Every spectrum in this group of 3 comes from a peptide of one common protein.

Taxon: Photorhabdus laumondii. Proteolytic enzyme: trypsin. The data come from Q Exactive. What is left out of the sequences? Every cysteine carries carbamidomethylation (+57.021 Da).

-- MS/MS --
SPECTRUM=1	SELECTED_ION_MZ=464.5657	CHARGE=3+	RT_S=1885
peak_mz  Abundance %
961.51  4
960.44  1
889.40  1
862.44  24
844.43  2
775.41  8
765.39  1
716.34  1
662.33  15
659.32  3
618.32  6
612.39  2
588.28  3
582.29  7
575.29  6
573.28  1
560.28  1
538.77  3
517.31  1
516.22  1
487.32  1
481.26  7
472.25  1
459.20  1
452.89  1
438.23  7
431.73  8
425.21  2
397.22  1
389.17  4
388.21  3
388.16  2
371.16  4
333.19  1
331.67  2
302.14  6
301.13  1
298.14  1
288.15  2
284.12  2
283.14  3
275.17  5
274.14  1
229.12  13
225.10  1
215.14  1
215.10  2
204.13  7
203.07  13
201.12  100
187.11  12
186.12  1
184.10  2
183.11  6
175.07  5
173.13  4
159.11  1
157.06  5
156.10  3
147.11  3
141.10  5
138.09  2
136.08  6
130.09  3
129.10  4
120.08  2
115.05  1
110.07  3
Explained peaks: 201.12: a2 | 862.44: y8 | 662.33: y6 | 229.12: b2 | 203.07: internal SD | 187.11: y2-NH3 | 775.41: y7 | 431.73: y8²⁺ | 582.29: y11²⁺ | 438.23: y4 | 481.26: y9²⁺ | 204.13: y2 | 136.08: immonium Y | 575.29: y5 | 302.14: internal SDV | 175.07: internal SD-CO | 275.17: y3 | 129.10: y1-H2O | 961.51: y9 | 389.17: internal SDVS | 147.11: y1 | 110.07: immonium H | 388.21: y7²⁺ | 538.77: y10²⁺ | 130.09: y1-NH3 | 215.10: internal DV | 388.16: internal SHY | 331.67: y6²⁺ | 425.21: internal SLSH | 844.43: y8-H2O | 284.12: internal SDV-H2O | 138.09: y3²⁺ | 288.15: y5²⁺ | 225.10: internal SH | 301.13: internal HY | 459.20: internal SHYA | 186.12: y2-H2O | 298.14: b3-H2O | 573.28: y11-H2O²⁺ | 472.25: y9-H2O²⁺
Best hit: DLSDVSLSHYAGK
Confidence in the match: almost certain

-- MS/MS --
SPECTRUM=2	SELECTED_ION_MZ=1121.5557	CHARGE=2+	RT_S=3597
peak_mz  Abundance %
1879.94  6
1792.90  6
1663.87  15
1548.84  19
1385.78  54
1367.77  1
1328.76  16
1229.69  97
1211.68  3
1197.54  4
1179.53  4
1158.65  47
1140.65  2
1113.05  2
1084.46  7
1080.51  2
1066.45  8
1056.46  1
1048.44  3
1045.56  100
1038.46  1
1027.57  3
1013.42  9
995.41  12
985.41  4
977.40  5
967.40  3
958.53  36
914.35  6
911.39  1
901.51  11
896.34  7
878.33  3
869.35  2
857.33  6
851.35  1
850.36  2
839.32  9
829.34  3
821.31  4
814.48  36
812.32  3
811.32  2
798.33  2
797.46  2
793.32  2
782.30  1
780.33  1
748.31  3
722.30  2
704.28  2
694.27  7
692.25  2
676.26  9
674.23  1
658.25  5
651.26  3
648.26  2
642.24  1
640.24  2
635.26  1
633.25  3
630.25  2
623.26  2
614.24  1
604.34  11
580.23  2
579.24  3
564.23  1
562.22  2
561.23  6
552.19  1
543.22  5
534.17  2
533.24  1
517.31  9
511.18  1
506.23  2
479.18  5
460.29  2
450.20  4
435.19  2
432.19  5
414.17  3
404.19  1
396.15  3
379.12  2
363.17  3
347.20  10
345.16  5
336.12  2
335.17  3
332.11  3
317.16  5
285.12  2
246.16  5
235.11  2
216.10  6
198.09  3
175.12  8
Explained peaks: 1045.56: y11 | 1229.69: y13 | 1385.78: y15 | 1158.65: y12 | 814.48: y8 | 958.53: y10 | 1548.84: y16 | 1328.76: y14 | 1663.87: y17 | 995.41: b10-H2O | 901.51: y9 | 604.34: y6 | 347.20: y3 | 839.32: b8-H2O | 517.31: y5 | 676.26: b7-H2O | 1013.42: b10 | 1066.45: b11-H2O | 175.12: y1 | 1084.46: b11 | 694.27: b7 | 896.34: b9-H2O | 216.10: b3 | 561.23: b6-H2O | 914.35: b9 | 857.33: b8 | 1879.94: y19 | 1792.90: y18 | 246.16: y2 | 345.16: b4-H2O | 432.19: b5-H2O | 479.18: internal FSED | 1179.53: b12-H2O | 1197.54: b12 | 450.20: b5 | 335.17: a4 | 1211.68: y13-H2O | 198.09: b3-H2O | 363.17: b4 | 579.24: b6 | 332.11: internal SED | 829.34: a8 | 235.11: internal FS | 1113.05: p-NH3²⁺ | 460.29: y4 | 435.19: internal DYGV | 797.46: y8-NH3 | 336.12: internal DYG | 1140.65: y12-H2O | 1367.77: y15-H2O | 1056.46: a11
Best hit: GGTFSEDYGVAISGSPLSGLTAR
Confidence in the match: almost certain

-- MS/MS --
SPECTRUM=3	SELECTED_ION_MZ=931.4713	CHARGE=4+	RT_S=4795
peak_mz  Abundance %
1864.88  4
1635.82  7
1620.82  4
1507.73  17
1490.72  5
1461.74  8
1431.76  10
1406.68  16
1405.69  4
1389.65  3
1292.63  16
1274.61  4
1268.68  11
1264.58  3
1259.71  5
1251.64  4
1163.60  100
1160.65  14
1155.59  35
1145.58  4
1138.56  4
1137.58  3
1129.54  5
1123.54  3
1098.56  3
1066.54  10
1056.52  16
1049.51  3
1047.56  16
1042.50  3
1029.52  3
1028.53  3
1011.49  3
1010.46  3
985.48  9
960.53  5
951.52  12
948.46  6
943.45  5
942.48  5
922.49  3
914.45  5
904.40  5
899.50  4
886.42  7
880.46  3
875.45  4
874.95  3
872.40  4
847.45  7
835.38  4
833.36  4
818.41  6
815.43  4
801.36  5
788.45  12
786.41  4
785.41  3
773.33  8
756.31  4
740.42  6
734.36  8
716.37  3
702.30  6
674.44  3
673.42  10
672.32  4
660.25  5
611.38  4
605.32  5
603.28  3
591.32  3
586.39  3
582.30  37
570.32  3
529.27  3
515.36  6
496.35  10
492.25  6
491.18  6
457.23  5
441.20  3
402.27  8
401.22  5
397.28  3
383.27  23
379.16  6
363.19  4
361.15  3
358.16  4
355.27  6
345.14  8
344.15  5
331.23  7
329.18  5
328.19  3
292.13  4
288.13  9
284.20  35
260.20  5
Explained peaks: 1163.60: y11 | 582.30: y11²⁺ | 284.20: b3 | 1155.59: b11 | 383.27: b4 | 1507.73: y14 | 1406.68: y13 | 1056.52: b10 | 951.52: y9 | 788.45: y8 | 1268.68: b12 | 1066.54: y10 | 673.42: y7 | 496.35: b5 | 345.14: internal TNE | 402.27: y4 | 331.23: y3 | 379.16: internal YSQ | 515.36: y5 | 740.42: b7 | 492.25: internal IYSQ | 355.27: a4 | 491.18: internal PDYD | 329.18: internal SQL | 457.23: internal VLDE | 344.15: internal VDE | 260.20: y2 | 1490.72: y14-NH3 | 942.48: b9 | 1251.64: b12-NH3 | 1864.88: y17 | 358.16: internal LDE | 1145.58: y11-H2O | 611.38: b6 | 1620.82: y15 | 1138.56: b11-NH3 | 1049.51: y10-NH3 | 1137.58: b11-H2O | 1389.65: y13-NH3 | 328.19: internal VLD | 586.39: y6 | 1028.53: a10 | 361.15: internal YSQ-H2O | 1029.52: a10 isotope
Best hit: AVIVLDESDNVIYSQLVDEITNEPDYDSALAALK
Confidence in the match: almost certain

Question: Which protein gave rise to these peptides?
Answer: Thiol peroxidase (tpx, A0A6L9JIW6).

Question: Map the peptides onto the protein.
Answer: DLSDVSLSHYAGK (34-46), GGTFSEDYGVAISGSPLSGLTAR (111-133), AVIVLDESDNVIYSQLVDEITNEPDYDSALAALK (134-167).

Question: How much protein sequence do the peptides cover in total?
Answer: The covered part amounts to 70 of 167 residues (42%).